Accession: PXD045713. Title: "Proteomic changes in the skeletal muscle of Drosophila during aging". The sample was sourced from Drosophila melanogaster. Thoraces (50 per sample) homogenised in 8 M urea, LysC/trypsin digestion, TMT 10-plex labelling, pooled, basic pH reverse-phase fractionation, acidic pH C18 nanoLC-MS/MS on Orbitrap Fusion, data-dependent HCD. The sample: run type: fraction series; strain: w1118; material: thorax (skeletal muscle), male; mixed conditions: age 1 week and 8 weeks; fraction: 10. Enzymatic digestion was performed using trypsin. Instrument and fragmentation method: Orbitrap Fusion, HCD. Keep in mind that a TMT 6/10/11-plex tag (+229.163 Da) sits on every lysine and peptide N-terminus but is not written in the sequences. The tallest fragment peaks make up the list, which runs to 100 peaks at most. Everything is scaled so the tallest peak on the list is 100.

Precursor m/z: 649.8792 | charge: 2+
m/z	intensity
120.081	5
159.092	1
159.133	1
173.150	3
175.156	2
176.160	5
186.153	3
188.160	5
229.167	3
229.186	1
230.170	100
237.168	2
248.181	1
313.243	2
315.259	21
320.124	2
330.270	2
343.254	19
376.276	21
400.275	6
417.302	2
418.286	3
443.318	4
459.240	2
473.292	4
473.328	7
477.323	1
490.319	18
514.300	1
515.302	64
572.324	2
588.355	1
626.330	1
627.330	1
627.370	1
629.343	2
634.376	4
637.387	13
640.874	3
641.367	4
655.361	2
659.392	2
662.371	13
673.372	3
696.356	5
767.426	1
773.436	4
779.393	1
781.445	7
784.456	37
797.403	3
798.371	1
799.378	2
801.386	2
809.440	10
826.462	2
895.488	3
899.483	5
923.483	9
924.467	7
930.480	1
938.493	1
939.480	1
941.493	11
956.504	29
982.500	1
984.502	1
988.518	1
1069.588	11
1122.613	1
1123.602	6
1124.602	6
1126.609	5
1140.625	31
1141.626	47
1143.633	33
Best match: IGDFFNK - 99%
Calculated mass: 1297.7436 Da; Precursor error: +0.2 ppm; Matched intensity: 62%
What each peak is:
| m/z | ion |
|---|---|
| 376.276 | y1 |
| 490.319 | y2 |
| 637.387 | y3 |
| 784.456 | y4 |
| 899.483 | y5 |
| 956.504 | y6 |
| 343.254 | b1 |
| 400.275 | b2 |
| 515.302 | b3 |
| 662.371 | b4 |
| 809.440 | b5 |
| 923.483 | b6 |
| 473.292 | y2-NH3 |
| 767.426 | y4-NH3 |
| 938.493 | y6-H2O |
| 939.480 | y6-NH3 |
| 315.259 | a1 |
| 634.376 | a4 |
| 781.445 | a5 |
| 895.488 | a6 |
| 640.874 | p-H2O++ |
| 641.367 | p-NH3++ |
| 320.124 | GDF internal |
| 120.081 | imm(F) |
| 230.170 | intact tag |